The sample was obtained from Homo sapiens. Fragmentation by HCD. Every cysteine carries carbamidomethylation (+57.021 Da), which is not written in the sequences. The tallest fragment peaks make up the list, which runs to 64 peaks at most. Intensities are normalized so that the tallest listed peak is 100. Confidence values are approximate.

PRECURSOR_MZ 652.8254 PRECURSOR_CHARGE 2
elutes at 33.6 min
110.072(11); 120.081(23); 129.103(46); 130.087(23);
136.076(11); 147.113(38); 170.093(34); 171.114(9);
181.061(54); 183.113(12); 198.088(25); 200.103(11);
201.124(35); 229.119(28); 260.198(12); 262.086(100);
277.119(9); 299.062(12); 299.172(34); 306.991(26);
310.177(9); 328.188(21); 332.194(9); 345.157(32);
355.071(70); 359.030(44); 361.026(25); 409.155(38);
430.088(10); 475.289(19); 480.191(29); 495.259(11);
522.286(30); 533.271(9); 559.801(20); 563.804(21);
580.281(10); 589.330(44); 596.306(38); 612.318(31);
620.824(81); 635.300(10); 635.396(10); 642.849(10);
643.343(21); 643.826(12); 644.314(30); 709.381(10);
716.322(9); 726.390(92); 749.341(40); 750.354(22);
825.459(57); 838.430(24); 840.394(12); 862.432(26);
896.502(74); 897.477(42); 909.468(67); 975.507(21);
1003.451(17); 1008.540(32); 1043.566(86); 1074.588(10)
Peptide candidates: {"NM[Oxidation]FAVHNSQLK": "almost certain, 99%"}
Calculated monoisotopic mass: 1303.6343 Da; Mass error: +1.5 ppm; Matched intensity: 48%; Backbone bonds with an ion: 8 of 10; From protein: Telomerase-binding protein EST1A (SMG6, Q86US8); Order taken from the database: N1-M2, S8-Q9
Assignments: 147.113: y1; 260.198: y2; 475.289: y4; 589.330: y5; 726.390: y6; 825.459: y7; 896.502: y8; 1043.566: y9; 522.286: y9 2+; 262.086: b2; 409.155: b3; 480.191: b4; 716.322: b6; 129.103: y1-H2O; 130.087: y1-NH3; 198.088: b2-CH4SO; 345.157: b3-CH4SO; 620.824: precursor-CH4SO 2+; 643.826: precursor-H2O 2+; 644.314: precursor-NH3 2+; 110.072: imm. H; 120.081: imm. F